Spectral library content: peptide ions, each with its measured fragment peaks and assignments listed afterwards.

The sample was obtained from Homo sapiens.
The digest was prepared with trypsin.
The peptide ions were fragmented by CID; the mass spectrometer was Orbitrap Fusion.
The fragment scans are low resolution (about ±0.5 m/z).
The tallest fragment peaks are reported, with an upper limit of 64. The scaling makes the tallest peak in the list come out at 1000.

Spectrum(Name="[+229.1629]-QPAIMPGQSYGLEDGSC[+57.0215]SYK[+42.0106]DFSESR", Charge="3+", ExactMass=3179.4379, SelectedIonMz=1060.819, moz=np.array([358.2, 391.1, 478.2, 526.3, 625.2, 639.3, 640.3, 680.3, 740.3, 741.3, 770.4, 771.6, 790.4, 832.3, 839.1, 839.9, 840.6, 910.4, 911.6, 931.2, 940.1, 947.4, 954.5, 1002.8, 1021.4, 1022.0, 1025.2, 1040.0, 1043.3, 1049.1, 1052.6, 1073.5, 1074.4, 1091.4, 1139.5, 1140.4, 1160.5, 1161.5, 1197.0, 1197.7, 1205.9, 1206.7, 1212.1, 1221.3, 1272.0, 1302.6, 1303.7, 1320.6, 1321.7, 1343.8, 1352.6, 1387.4, 1396.0, 1464.7, 1465.6, 1472.8, 1473.9, 1579.7, 1580.6, 1601.9, 1671.7, 1672.7, 1708.8, 1709.8]), int=np.array([68, 49, 228, 56, 94, 400, 97, 60, 410, 68, 1000, 257, 59, 55, 40, 42, 46, 220, 80, 50, 150, 49, 43, 45, 61, 57, 67, 39, 116, 90, 52, 89, 43, 46, 60, 44, 150, 89, 48, 43, 154, 261, 39, 81, 137, 151, 88, 95, 50, 40, 154, 61, 41, 57, 43, 73, 47, 76, 44, 40, 52, 42, 39, 40]), assignment=["b1+", "y3+", "y4+", "b3+", "y5+", "b4+", "b4+ M+1", "", "y6+", "y6+ M+1", "b5+", "", "y13++", "", "", "", "", "y7+", "", "", "y16++", "", "", "", "y17++", "", "", "", "", "", "b8+", "y8+", "y8+ M+1", "", "b9+", "b9+ M+1", "y9+", "y9+ M+1", "y21-H2O++", "", "y21++", "", "b20-H2O++", "b20++", "y22++", "b10+", "b10+ M+1", "y10+", "y10+ M+1", "", "", "", "", "y12+", "y12+ M+1", "b12+", "b12+ M+1", "y13+", "y13+ M+1", "b13+", "", "", "y14+", "y14+ M+1"])
Match confidence: 99%